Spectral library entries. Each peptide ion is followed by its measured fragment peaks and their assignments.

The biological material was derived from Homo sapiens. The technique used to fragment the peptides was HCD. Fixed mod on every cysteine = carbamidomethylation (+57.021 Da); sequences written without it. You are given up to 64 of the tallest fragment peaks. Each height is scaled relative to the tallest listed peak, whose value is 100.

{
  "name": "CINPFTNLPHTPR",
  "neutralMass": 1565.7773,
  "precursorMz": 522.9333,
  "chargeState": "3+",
  "x": [110.072,116.017,120.081,129.103,133.043,155.118,157.134,161.038,175.119,183.113,199.180,201.106,216.098,217.134,219.149,229.100,235.119,245.128,246.127,247.125,248.122,272.171,274.122,275.208,301.187,304.170,325.117,341.160,342.144,350.217,359.170,373.219,388.165,442.209,460.216,468.254,510.277,539.318,545.303,547.324,563.301,564.356,573.298,581.310,581.809,589.320,590.317,607.330,638.824,647.845,663.420,717.406,720.412,798.452,803.440,816.438,834.464,860.458,902.506,918.484,935.501,937.497,1082.595,1083.570],
  "intensity": [5,3,22,6,14,5,3,11,5,5,5,8,8,14,10,13,8,8,100,8,5,14,16,2,2,6,4,2,2,6,5,9,8,5,7,2,6,7,4,2,2,8,7,4,4,5,16,71,2,4,2,2,7,3,11,4,12,6,5,2,22,4,7,6],
  "annotation": ["immonium H","","immonium F","","a1+","","","","y1+","","","","int TN","int PF-CO","","","int PH","int PF","a2+","y4-NH3++","","y2+","b2+","","","y5++","","","","","int NPF","y3+","b3+","","int NPFT","y8++","y4+","","","","","","int PFTNL","y10-H2O++","y10-NH3++","y5-H2O+","y10++","y5+","y11-NH3++","","","","y6+","","","y7-H2O+","y7+","","","y8-NH3+","y8+","","",""]
}
Chance of being right: 0.99

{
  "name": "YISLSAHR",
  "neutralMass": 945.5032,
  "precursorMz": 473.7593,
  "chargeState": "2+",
  "x": [110.071,119.049,136.075,173.128,175.118,201.123,204.137,248.160,249.159,277.154,295.149,312.177,335.684,346.175,364.185,383.214,392.227,470.245,496.251,583.329,610.330,652.349,653.337,670.361,783.444],
  "intensity": [1,1,37,4,7,3,1,1,56,9,1,2,3,4,3,4,1,18,1,10,2,3,4,100,6],
  "annotation": ["immonium H","","immonium Y","int IS-CO","y1+","int IS","","","a2+","b2+","y2-NH3+","y2+","y6++","b3-H2O+","b3+","y3+","y7++","y4+","","y5+","","y6-H2O+","y6-NH3+","y6+","y7+"]
}
Chance of being right: 0.99

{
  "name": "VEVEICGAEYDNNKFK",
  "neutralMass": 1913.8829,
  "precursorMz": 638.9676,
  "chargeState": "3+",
  "x": [133.043,136.075,147.113,156.101,175.118,183.112,197.128,201.086,201.123,211.107,215.138,218.059,226.118,229.118,230.077,240.134,243.135,246.126,257.094,258.109,274.121,276.169,289.096,294.145,294.181,328.187,331.143,340.152,342.202,351.164,358.159,365.159,385.153,418.138,422.276,438.161,442.173,443.205,457.227,536.316,593.280,616.805,619.279,633.335,650.360,664.291,664.788,673.293,729.837,730.349,748.366,765.388,794.356,911.416,928.450,1039.464,1057.491,1073.531,1128.527,1168.532,1185.550,1328.564,1345.581,1458.672],
  "intensity": [14,11,7,3,2,11,5,2,90,6,13,10,3,100,2,2,3,3,2,3,6,2,15,2,11,5,3,5,5,4,9,3,3,9,4,3,3,2,4,5,3,2,2,2,11,2,5,16,5,4,2,11,2,3,16,5,14,2,7,5,23,5,14,4],
  "annotation": ["immonium C(cam)","immonium Y","y1+","","","","","int AE","a2+","b2-H2O+","int EI-CO","int CG","","b2+","int DN","","int EI","int IC-CO","","int GAE","int IC","y2-H2O+","int CGA","","y2+","b3+","int ICG","int EVE-H2O","int VEI","","int EVE","","","int CGAE","y3+","","","","b4+","y4+","y10++","","","y5-NH3+","y5+","y11-H2O++","","y11++","y12++","b6+","y6-NH3+","y6+","y13++","y7-NH3+","y7+","","y8+","","y9+","y10-NH3+","y10+","y11-NH3+","y11+","y12+"]
}
Chance of being right: 0.99

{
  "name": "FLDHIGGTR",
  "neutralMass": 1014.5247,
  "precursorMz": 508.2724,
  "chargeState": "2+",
  "x": [110.072,120.082,129.103,136.077,141.066,158.094,159.077,175.120,187.072,187.109,199.108,201.124,212.119,223.157,225.100,227.104,233.166,235.083,236.067,251.151,253.094,261.160,288.204,320.681,325.203,330.953,333.190,346.932,348.166,355.140,356.149,360.676,366.179,368.746,369.142,369.189,373.183,376.188,378.194,387.273,390.211,394.174,425.731,434.738,448.945,459.201,485.252,486.263,499.264,500.357,503.296,513.248,546.297,558.273,598.341,599.427,600.218,610.819,626.333,640.354,736.481,737.275,755.384,868.469],
  "intensity": [25,57,7,2,4,4,14,22,2,4,7,6,6,12,13,6,49,6,5,9,34,7,5,38,3,7,4,7,7,6,4,2,18,3,7,12,6,2,22,6,100,4,4,12,7,3,15,5,8,26,79,15,4,4,8,12,4,4,7,55,4,4,52,4],
  "annotation": ["immonium H","immonium F","","","int GT-H2O","y1-NH3+","int GT","y1+","","","","","","int HI-CO","int DH-CO","","a2+","","","int HI","int DH","b2+","","y6++","","","y3+","","","","","","int LDH","","","y7-H2O++","y4-NH3+","b3+","y7++","","y4+","","y8-H2O++","y8++","","","a4+","","prec-H2O++","","y5+","b4+","","","a5+","","","","b5+","y6+","","","y7+","y8+"]
}
Chance of being right: 0.99